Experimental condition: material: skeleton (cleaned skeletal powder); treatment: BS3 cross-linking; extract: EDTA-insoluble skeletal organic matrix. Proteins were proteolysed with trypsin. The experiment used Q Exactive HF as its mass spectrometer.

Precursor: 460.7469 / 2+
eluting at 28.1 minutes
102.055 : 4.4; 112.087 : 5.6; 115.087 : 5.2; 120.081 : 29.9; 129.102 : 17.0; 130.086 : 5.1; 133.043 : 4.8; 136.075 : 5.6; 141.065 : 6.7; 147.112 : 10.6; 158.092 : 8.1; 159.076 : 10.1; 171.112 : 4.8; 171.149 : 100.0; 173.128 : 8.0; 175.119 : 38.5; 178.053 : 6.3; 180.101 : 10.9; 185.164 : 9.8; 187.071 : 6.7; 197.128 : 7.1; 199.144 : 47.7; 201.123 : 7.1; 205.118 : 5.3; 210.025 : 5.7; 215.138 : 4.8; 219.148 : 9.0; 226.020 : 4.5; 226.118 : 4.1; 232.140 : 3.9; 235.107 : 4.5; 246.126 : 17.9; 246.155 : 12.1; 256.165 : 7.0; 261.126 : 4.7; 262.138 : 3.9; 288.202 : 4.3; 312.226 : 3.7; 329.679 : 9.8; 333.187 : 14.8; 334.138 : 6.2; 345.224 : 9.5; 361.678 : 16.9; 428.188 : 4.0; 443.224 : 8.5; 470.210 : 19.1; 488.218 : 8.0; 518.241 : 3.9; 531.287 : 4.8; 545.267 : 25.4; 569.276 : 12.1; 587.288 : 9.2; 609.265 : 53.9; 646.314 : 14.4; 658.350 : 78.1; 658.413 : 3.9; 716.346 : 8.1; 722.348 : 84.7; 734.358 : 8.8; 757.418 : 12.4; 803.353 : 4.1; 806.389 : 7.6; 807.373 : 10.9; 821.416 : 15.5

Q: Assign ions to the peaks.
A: 175.119 -> y1+ +R; 246.155 -> y2+ +A; 333.187 -> y3+ +S; 609.265 -> y5+ +M(+15.99)E; 722.348 -> y6+ +I; 361.678 -> y6++; 821.416 -> y7+ +V; 199.144 -> b2+ +VV; 312.226 -> b3+ +I; 158.092 -> y1-NH3+; 545.267 -> y5-CH4SO+; 658.350 -> y6-CH4SO+; 329.679 -> y6-CH4SO++; 757.418 -> y7-CH4SO+; 171.149 -> a2+; 141.065 -> int. SA-H2O; 159.076 -> int. SA; 261.126 -> int. IM(+15.99); 102.055 -> immonium E; 112.087 -> immonium R-NH3

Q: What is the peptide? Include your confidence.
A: VVIM(+15.99)ESAR [0.99]

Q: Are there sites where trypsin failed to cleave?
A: Missed cleavages: none.

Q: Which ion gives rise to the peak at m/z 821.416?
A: You are looking at y7+ at m/z 821.416, which corresponds to the last 7 residues (VIMESAR), charge 1+.

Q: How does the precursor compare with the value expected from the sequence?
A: Calculated m/z 460.7471 implies an error of -0.5 ppm.